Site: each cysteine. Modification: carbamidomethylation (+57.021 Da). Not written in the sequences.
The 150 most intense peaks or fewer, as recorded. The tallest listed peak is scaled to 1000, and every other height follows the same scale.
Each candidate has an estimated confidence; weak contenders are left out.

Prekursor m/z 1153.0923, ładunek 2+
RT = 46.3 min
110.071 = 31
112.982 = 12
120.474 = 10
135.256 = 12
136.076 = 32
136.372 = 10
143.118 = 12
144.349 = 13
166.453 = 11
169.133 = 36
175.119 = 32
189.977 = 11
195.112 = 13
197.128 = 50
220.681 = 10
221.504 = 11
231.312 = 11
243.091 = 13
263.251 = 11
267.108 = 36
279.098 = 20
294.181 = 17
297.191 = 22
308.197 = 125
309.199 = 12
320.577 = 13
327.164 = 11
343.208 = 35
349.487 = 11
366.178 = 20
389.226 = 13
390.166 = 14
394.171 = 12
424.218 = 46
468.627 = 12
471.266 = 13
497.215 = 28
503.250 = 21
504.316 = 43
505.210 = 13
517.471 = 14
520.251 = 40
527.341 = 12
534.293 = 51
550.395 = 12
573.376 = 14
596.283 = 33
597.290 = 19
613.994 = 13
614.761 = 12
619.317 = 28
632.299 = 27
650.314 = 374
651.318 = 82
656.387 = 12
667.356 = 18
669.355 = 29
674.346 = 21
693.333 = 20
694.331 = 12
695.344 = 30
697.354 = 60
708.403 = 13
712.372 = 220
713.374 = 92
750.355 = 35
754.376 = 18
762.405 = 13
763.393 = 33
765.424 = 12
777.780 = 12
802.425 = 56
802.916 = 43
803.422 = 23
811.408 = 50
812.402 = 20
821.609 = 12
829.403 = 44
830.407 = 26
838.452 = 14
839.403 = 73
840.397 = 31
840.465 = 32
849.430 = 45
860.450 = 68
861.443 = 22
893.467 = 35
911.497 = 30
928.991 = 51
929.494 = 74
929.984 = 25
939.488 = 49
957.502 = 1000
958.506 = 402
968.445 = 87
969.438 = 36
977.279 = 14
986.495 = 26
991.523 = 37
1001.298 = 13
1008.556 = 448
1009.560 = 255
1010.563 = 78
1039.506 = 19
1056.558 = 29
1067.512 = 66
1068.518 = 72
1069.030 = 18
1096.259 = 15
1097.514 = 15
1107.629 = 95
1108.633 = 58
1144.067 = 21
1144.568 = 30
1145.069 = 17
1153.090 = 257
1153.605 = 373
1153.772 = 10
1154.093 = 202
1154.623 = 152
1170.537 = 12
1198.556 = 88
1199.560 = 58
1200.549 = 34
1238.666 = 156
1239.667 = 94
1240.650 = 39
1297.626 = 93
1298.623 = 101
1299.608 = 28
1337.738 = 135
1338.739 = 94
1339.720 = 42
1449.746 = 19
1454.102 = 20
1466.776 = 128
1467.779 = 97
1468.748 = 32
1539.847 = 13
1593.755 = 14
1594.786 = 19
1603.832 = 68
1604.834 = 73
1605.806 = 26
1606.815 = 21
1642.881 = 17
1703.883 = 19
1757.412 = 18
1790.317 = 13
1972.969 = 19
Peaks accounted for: 175.119: y1; 343.208: y3; 471.266: y5; 712.372: y8; 840.465: y9; 911.497: y10; 1008.556: y11; 1107.629: y12; 1238.666: y13; 1337.738: y14; 1466.776: y15; 1603.832: y16; 802.425: y16++; 928.991: y19++; 839.403: b8; 968.445: b9; 1067.512: b10; 1198.556: b11; 1297.626: b12; 695.344: y8-NH3; 991.523: y11-NH3; 1449.746: y15-NH3; 143.118: a2; 811.408: a8; 1153.090: prec++; 297.191: internal-PAK; 366.178: internal-VHE; 497.215: internal-HEVM; 693.333: internal-PVHEVM; 110.071: immonium H; 136.076: immonium Y; 694.331: internal-PVHEVM isotope; 713.374: y8 isotope; 929.494: y19++ isotope; 1009.560: y11 isotope; 1010.563: y11 2nd isotope; 1068.518: b10 isotope; 1108.633: y12 isotope; 1199.560: b11 isotope; 1239.667: y13 isotope; 1298.623: b12 isotope; 1338.739: y14 isotope; 1467.779: y15 isotope; 1604.834: y16 isotope
Call: GLYDGPVHEVMVPAKPGSGAPAR, confident, 99%
Modified residues: none
Formula: C102H161N29O30S
Monoisotopic mass: 2304.1685 Da
Error: +0.7 ppm
Bond coverage: 13 of 22
Organism: Homo sapiens
Neutral mass: 2304.170 Da
Order taken from the database: G1-D4, G5-V7, P16-S18, G19-A20, P21-A22

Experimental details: The sample comes from Homo sapiens. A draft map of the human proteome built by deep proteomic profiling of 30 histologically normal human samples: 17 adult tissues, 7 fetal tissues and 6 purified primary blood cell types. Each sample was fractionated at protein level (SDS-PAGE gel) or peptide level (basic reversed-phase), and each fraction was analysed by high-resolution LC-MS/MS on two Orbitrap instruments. Sample details: clinical group: histologically normal; time: adult; material: retina; extract: basic reversed-phase peptide fractionation; method: basic reversed-phase fractionation, LTQ Orbitrap Elite; fraction: 12. Digestion was done with trypsin. Fragmentation was carried out by HCD.